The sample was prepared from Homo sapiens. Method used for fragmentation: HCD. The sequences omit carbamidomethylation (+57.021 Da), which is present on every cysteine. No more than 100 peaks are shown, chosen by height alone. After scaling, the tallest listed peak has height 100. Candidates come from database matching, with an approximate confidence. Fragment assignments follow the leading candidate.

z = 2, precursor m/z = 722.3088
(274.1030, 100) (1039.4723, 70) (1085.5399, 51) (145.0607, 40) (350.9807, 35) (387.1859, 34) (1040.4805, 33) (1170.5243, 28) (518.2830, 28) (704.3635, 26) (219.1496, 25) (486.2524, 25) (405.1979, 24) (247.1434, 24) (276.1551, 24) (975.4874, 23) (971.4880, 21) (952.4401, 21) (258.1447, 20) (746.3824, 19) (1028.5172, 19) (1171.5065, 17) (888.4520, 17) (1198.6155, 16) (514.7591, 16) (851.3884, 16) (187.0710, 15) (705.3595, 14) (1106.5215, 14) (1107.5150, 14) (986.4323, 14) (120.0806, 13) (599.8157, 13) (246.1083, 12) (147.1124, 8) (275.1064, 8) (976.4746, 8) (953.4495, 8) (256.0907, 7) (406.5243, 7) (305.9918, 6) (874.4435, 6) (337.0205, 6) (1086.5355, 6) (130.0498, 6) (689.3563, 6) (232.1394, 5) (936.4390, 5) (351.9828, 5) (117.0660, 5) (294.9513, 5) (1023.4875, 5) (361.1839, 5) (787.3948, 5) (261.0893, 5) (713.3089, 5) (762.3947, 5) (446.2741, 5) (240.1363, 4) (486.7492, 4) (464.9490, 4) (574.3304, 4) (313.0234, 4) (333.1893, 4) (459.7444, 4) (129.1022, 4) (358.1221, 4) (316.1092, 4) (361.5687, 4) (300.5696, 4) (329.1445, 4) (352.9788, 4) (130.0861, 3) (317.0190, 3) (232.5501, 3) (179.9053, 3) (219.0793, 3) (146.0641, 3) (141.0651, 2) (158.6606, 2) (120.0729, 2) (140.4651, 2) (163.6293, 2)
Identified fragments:
  117.0660 a2
  129.1022 y1-H2O
  130.0861 y1-NH3
  145.0607 b2
  146.0641 b2 13C
  147.1124 y1
  187.0710 int(GE)
  219.0793 int(MS)
  246.1083 a3
  256.0907 b3-H2O
  258.1447 y2-H2O
  261.0893 int(EM)
  274.1030 b3
  275.1064 b3 13C
  276.1551 y2
  387.1859 y3-H2O
  405.1979 y3
  518.2830 y4
  704.3635 y5
  713.3089 precursor-H2O++
  787.3948 y6-CH4SO
  851.3884 y6
  952.4401 y7
  953.4495 y7 13C
  1039.4723 y8
  1040.4805 y8 13C
  1106.5215 y9-CH4SO
  1107.5150 y9-CH4SO 13C
  1170.5243 y9
Possible peptides:
* SGEMSTM[+15.9949]WLEEK, probability 99%
Modifications: oxidation on M7
Precursor error: -1.9 ppm
Intensity explained: 52%
Bonds covered: 10 of 11
Protein match: Zinc finger protein 18 (ZNF18, P17022)
Taxon: Homo sapiens
Observed mass: 1442.603 Da